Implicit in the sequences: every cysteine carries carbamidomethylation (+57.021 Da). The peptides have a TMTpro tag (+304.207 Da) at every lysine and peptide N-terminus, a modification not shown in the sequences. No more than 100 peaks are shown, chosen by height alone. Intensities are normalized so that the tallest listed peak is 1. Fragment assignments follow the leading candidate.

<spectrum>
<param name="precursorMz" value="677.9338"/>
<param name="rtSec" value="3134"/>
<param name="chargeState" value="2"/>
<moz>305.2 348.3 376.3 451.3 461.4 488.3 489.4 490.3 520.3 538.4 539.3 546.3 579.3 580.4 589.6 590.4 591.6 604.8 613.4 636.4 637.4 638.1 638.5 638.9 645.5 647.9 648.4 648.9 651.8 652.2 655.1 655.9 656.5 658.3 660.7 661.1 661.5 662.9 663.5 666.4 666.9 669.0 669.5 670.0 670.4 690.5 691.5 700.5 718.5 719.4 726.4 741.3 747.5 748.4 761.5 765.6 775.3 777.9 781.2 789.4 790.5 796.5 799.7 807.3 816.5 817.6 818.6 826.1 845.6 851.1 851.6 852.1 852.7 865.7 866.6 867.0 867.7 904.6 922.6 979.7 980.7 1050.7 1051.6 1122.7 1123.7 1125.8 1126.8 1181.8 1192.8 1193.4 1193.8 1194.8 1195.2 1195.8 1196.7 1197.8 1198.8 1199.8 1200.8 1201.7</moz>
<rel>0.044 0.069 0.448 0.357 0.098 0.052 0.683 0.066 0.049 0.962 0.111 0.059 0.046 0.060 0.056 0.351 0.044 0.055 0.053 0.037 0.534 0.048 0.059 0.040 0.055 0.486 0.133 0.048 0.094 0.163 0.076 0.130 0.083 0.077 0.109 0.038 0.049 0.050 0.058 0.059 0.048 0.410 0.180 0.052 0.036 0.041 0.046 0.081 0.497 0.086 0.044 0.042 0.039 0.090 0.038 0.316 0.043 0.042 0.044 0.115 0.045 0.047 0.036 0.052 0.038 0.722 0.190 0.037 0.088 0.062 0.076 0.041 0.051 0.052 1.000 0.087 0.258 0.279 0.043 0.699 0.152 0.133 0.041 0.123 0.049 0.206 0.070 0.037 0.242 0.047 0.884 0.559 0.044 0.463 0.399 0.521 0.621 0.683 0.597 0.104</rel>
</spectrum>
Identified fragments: 348.3 is a1 | 376.3 is b1 | 451.3 is y1 | 461.4 is a2 | 489.4 is b2 | 538.4 is y2 | 539.3 is y2 isotope | 590.4 is b3 | 591.6 is b3 isotope | 637.4 is y3 | 669.0 is p-H2O 2+ | 690.5 is a4 | 700.5 is b4-H2O | 718.5 is b4 | 719.4 is b4 isotope | 747.5 is y4-H2O | 748.4 is y4-NH3 | 765.6 is y4 | 817.6 is b5 | 818.6 is b5 isotope | 866.6 is y5 | 904.6 is b6 | 979.7 is y6 | 980.7 is y6 isotope
Proposed peptide: AITQVSK, probability 98%
Elemental formula: C48[13C]14H109N11[15N]4O17 | Theoretical neutral mass: 1353.8477 Da | Precursor error: +3.9 ppm | Explained intensity: 45% | Cleavages seen: 6 of 6 | Neutral mass: 1353.853 Da

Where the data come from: Organism(s): Macaca mulatta. The sample: run type: fraction series; material: seminal fluid; mixed conditions: pre-THC, moderate THC, heavy THC and post-discontinuation samples plus pooled reference. Digestion was done with trypsin. Run on Orbitrap Fusion. Fragment masses are of low resolution, good to about 0.5 m/z.